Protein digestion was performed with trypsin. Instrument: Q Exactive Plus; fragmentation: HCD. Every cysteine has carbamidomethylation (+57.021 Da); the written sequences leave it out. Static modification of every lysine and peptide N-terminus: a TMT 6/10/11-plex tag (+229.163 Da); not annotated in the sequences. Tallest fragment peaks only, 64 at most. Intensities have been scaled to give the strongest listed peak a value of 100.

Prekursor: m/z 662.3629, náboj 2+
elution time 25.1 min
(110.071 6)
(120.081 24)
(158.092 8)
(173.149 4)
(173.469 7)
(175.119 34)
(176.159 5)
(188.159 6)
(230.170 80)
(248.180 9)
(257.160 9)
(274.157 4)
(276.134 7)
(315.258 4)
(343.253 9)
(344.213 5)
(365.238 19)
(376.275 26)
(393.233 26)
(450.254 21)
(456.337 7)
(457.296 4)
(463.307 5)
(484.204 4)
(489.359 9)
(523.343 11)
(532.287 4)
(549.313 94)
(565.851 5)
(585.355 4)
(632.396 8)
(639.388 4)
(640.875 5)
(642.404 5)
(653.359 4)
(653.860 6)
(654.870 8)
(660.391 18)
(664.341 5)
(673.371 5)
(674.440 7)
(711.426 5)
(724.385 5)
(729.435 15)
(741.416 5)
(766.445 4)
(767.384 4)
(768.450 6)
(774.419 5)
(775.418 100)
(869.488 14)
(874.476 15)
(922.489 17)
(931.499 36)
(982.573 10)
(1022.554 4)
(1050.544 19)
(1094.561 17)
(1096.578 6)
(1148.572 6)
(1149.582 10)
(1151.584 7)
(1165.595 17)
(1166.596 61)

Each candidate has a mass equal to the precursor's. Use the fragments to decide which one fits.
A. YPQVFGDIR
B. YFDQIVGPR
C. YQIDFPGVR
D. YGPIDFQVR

The peptide is YGPIDFQVR (D). b and y ions matched in the spectrum: 3 for A, 3 for B, 4 for C and 11 for D.

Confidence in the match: 0.99
Peak assignments:
  120.081 immonium F
  158.092 y1-NH3
  175.119 y1
  230.170 intact tag
  257.160 y2-NH3
  276.134 int. FQ
  365.238 a1
  393.233 b1
  450.254 b2
  532.287 y4-NH3
  549.313 y4
  632.396 a4
  653.359 precursor-H2O²⁺
  653.860 precursor-H2O²⁺+i
  660.391 b4
  664.341 y5
  775.418 b5
  874.476 y7
  922.489 b6
  931.499 y8
  1022.554 a7
  1050.544 b7